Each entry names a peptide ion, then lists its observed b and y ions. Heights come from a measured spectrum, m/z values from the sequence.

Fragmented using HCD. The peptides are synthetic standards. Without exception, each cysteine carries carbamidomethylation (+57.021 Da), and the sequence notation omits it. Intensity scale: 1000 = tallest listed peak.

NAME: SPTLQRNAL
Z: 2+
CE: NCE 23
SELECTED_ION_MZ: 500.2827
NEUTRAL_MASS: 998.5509
Product m/z;height;assignment
132.102;107;y1
185.092;315;b2
203.139;81;y2
286.140;185;b3
317.182;26;y3
342.195;18;b6^2+
357.716;55;y6^2+
399.224;477;b4
408.240;254;y7^2+
434.735;1000;b8^2+
456.767;681;y8^2+
473.283;270;y4
527.282;90;b5
601.342;864;y5
683.383;55;b6
714.426;483;y6
797.426;137;b7
815.473;764;y7
868.464;147;b8
912.526;20;y8

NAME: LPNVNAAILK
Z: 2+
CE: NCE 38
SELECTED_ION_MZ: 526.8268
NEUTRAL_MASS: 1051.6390
Product m/z;height;assignment
147.113;1000;y1
211.144;806;b2
260.197;251;y2
325.187;226;b3
470.285;289;y9^2+
629.398;176;y6
680.373;171;b7
728.466;214;y7
842.509;325;y8

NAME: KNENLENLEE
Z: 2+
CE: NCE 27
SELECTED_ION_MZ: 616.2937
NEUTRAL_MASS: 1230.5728
Product m/z;height;assignment
148.060;993;y1
277.103;403;y2
300.161;16;b5^2+
364.682;115;b6^2+
372.188;113;b3
390.187;136;y3
421.704;309;b7^2+
478.246;342;b8^2+
486.231;188;b4
504.230;70;y4
542.767;76;b9^2+
599.315;373;b5
633.273;46;y5
728.357;454;b6
746.357;19;y6
842.400;1000;b7
955.484;919;b8
1084.527;473;b9

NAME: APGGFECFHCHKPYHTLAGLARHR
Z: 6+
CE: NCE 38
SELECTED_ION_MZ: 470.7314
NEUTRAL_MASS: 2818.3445
Product m/z;height;assignment
169.097;255;b2
175.119;1000;y1
226.119;57;b3
312.178;289;y2
355.214;168;y6^2+
377.888;206;y10^3+
390.733;722;y7^2+
432.242;67;y11^3+
447.275;534;y8^2+
464.593;206;y12^3+
497.799;808;y9^2+
507.292;49;y13^3+
566.328;620;y10^2+
606.322;101;y15^3+
647.860;344;y11^2+
652.008;57;y16^3+
696.386;880;y12^2+
709.422;77;y6
754.374;208;y18^3+
760.434;132;y13^2+
780.459;71;y7
828.963;73;y14^2+

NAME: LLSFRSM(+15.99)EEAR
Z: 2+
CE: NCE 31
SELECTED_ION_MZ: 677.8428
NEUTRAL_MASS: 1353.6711
Product m/z;height;assignment
175.119;315;y1
227.175;168;b2
246.156;1000;y2
314.207;34;b3
375.199;200;y3
504.241;26;y4
617.377;102;b5
738.309;108;y6
980.487;62;b8
1109.530;278;b9
1180.567;36;b10